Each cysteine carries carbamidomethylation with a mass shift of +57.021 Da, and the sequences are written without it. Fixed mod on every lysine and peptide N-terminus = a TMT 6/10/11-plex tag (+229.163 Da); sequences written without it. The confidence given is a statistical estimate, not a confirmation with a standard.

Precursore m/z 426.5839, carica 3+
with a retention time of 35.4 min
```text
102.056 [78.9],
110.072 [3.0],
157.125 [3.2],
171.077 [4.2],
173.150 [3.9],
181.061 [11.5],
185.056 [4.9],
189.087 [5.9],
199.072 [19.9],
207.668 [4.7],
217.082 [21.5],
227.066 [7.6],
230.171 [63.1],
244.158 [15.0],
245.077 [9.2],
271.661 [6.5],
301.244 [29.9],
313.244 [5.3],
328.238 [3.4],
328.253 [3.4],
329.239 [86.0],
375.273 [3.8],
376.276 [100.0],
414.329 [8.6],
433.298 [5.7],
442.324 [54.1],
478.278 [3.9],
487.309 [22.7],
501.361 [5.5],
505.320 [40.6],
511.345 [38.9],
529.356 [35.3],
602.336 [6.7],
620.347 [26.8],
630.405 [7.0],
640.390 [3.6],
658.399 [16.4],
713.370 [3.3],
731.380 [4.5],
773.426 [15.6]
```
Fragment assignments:
376.276: y1
505.320: y2
620.347: y3
329.239: b1
442.324: b2
529.356: b3
658.399: b4
773.426: b5
487.309: y2-H2O
244.158: y2-H2O(2+)
602.336: y3-H2O
731.380: y4-H2O
511.345: b3-H2O
640.390: b4-H2O
301.244: a1
414.329: a2
501.361: a3
630.405: a4
189.087: int SE-CO
199.072: int SE-H2O
217.082: int SE
227.066: int ED-H2O
245.077: int ED
102.056: imm(E)
230.171: whole tag
Possible peptides: {"VISEDEK": "99%"}
Mods: only the fixed ones; Monoisotopic mass: 1276.7280 Da; Error: +1.4 ppm; Share of listed intensity explained: 91%; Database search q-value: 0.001; From protein: 60S ribosomal protein L13 (RPL13, I3JF29); Position in protein: 168-174; Measured neutral mass: 1276.730 Da; Residues whose order the peaks leave open: none

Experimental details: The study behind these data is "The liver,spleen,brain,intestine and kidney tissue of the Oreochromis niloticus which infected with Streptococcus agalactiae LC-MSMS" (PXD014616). In terms of species, the sample is from Oreochromis niloticus niloticus. Sample details: fraction: 5. Proteolysis: trypsin. Instrument: Q Exactive, HCD.